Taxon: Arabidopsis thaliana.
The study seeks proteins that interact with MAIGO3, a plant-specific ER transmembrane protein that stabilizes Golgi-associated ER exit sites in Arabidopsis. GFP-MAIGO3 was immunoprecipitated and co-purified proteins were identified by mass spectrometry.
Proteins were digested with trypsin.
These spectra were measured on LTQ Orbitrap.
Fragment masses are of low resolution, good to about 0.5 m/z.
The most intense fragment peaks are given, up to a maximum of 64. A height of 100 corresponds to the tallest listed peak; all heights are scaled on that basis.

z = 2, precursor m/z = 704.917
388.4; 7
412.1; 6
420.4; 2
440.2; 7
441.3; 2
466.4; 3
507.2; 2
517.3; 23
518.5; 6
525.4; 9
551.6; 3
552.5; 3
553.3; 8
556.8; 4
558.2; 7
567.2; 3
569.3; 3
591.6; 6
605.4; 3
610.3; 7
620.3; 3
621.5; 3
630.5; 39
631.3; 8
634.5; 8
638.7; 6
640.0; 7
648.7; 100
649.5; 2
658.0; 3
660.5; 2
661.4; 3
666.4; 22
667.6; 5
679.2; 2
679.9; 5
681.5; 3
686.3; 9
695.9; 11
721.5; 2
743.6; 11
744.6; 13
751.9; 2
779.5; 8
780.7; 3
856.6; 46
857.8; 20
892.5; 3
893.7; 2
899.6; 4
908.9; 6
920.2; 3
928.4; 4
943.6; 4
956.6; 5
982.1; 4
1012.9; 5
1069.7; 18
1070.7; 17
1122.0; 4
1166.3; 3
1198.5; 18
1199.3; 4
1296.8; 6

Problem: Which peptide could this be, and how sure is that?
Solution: LPEGGVLLLENVR
Assignment confidence: confident
Close rivals: none

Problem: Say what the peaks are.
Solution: y4 517.3, a6 525.4, b6 553.3, y5 630.5, y5 M+1 631.3, y12++ 648.7, b7 666.4, b7 M+1 667.6, prec-H2O++ 695.9, y6 743.6, b8 779.5, b8 M+1 780.7, y7 856.6, y7 M+1 857.8, b9 892.5, b9 M+1 893.7, y10 1069.7, y11 1198.5, y11 M+1 1199.3

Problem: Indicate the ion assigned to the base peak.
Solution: The ion observed at m/z 648.7 is y12++. It represents the last 12 residues (PEGGVLLLENVR), charge 2+.

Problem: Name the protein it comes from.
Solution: Phosphoglycerate kinase 1, chloroplastic (PGK1, Q9LD57), residues 185 to 197; number of other genes with the same peptide: 4.

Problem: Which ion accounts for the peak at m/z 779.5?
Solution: The m/z 779.5 peak is b8, meaning the first 8 residues (LPEGGVLL), charge 1+.

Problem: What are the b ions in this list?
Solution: b6, b7, b8 and b9.